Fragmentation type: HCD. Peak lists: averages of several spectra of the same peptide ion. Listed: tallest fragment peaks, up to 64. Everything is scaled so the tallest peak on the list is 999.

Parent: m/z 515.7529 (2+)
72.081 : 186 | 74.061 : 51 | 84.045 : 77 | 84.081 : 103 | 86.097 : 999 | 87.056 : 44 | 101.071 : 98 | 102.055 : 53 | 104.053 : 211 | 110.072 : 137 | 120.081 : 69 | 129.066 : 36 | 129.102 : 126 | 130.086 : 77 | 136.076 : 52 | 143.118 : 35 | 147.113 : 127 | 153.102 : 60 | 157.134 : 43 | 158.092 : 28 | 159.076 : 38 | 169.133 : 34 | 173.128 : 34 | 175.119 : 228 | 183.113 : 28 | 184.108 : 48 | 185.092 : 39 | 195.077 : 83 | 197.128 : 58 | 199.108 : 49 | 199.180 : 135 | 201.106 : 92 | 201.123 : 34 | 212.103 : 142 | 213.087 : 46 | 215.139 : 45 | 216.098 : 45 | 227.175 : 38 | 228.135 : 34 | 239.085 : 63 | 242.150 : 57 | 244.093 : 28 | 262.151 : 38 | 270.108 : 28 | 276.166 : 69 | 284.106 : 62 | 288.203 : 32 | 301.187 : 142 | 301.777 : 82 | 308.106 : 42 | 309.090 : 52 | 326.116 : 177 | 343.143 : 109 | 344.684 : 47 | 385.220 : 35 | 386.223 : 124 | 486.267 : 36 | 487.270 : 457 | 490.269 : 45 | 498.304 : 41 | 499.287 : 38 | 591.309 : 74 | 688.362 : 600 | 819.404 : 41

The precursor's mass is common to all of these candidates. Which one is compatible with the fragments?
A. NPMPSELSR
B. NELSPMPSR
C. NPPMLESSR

Answer A: NPMPSELSR.

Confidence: 0.99
Marked peaks:
imm(E-H2O)	84.045
imm(L/I)	86.097
a1+	87.056
imm(E)	102.055
imm(M)	104.053
y1-NH3+	158.092
int LS-CO	173.128
y1+	175.119
int LS-H2O	183.113
a2+	184.108
int PS	185.092
b2-NH3+	195.077
int LS	201.123
b2+	212.103
y2+	262.151
b3-NH3+	326.116
b3+	343.143
y6++	344.684
y4-H2O+	486.267
y5+	591.309
y6+	688.362
y7+	819.404